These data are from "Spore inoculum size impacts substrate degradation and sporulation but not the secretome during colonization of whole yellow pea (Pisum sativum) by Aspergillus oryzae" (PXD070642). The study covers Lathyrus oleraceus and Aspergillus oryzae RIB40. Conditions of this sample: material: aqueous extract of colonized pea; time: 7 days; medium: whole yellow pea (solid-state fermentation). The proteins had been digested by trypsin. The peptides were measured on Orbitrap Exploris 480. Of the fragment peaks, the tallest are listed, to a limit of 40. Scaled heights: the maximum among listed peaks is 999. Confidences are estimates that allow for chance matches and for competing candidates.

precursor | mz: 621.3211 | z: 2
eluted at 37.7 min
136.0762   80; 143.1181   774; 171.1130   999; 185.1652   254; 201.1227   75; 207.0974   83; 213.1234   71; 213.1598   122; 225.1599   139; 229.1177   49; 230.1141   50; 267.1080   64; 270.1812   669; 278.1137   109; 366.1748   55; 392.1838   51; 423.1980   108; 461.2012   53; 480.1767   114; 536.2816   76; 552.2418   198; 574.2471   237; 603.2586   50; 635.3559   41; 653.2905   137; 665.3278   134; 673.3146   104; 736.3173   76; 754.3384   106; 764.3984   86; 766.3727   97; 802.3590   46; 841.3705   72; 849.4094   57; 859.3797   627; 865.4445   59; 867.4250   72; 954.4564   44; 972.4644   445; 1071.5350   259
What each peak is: b(2) 171.1130, a(2) 143.1181, b(3) 270.1812, y(8) 859.3797, y(9) 972.4644, y(10) 1071.5350, internal VL-CO 185.1652, y(5) 574.2471, internal VL 213.1598, internal GEVH 423.1980, y(6) 673.3146, y(2) 207.0974, internal EV-CO 201.1227, y(8)-H2O 841.3705, internal HE 267.1080, internal EVH 366.1748, internal EV 229.1177, y(7) 802.3590, y(9)-H2O 954.4564
Peptide: AVVLGEVHETTS [99%]
PTMs: none; Chemical formula: C53H88N14O20; Precursor error: -1.8 ppm; Share of listed intensity explained: 73%; Backbone bonds with an ion: 7 of 11; From protein: DNA, SC124 (AO090124000044, Q2U771); Measured neutral mass: 1240.628 Da